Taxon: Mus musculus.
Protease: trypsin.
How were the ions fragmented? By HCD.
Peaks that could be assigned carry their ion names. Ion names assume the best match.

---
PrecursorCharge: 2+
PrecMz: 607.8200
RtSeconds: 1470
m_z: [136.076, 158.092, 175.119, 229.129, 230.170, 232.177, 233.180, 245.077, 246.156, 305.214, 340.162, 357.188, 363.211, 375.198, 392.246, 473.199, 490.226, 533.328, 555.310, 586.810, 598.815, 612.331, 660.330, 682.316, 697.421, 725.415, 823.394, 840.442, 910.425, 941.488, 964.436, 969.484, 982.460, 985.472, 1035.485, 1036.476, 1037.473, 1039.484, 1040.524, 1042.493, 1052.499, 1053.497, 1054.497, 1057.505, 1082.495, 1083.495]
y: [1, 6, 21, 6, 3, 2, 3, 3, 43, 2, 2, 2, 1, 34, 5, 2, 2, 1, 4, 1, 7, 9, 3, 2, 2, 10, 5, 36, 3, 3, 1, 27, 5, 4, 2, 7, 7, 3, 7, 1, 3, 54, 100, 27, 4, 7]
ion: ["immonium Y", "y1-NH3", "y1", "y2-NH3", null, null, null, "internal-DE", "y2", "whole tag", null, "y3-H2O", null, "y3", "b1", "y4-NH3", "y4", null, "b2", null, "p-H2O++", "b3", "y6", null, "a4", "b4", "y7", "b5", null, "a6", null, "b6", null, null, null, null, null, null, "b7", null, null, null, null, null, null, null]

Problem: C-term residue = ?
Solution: Arginine (R).

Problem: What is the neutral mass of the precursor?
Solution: 1213.625 Da [(m/z − 1.00728) × 2].

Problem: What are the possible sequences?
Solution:
1. [+304.2071]-SYGIDEAR (99%)

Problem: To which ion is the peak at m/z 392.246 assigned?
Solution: m/z 392.246 represents b1, namely the first residue (S), charge 1+.